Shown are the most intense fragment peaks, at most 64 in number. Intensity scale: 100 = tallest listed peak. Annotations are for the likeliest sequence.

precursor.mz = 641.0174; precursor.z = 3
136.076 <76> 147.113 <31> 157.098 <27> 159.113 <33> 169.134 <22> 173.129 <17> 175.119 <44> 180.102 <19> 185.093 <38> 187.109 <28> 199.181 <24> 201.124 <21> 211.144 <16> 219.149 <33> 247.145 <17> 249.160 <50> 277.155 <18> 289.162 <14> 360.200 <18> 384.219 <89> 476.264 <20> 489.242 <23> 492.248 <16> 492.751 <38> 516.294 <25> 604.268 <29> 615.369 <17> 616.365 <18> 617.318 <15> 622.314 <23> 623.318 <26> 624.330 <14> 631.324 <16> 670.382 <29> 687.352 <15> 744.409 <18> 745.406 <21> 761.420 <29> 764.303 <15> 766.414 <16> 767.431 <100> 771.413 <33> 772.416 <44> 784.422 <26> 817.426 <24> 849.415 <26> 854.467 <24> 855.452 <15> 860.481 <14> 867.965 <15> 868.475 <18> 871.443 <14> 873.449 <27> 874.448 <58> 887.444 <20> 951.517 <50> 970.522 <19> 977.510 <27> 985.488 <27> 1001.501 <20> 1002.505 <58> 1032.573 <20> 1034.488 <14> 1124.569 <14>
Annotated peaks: y1 at 147.113, a2 at 159.113, b2 at 187.109, y7^2+ at 384.219, y9^2+ at 476.264, b13-H2O^2+ at 617.318, y6 at 670.382, y7 at 767.431, y8 at 854.467, y17^2+ at 867.965, y9 at 951.517, b10 at 970.522
Proposed sequence: VSPSKSPSLSPSPPSPLEK (90%)
Bonds covered: 6 of 18 | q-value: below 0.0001 | Organism: Homo sapiens | Stretches of unproven order: V1-S2, P3-S10, P14-E18

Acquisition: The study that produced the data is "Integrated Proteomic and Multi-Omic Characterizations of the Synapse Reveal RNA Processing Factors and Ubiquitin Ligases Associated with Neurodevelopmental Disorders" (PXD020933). Organisms in this study: Homo sapiens and Mus musculus. The sample: strain: hiPSC-derived induced neurons; material: induced neurons; time: 3 weeks; extract: postsynaptic density fraction. Digestion enzyme: trypsin. Run on Q Exactive, fragmented with HCD.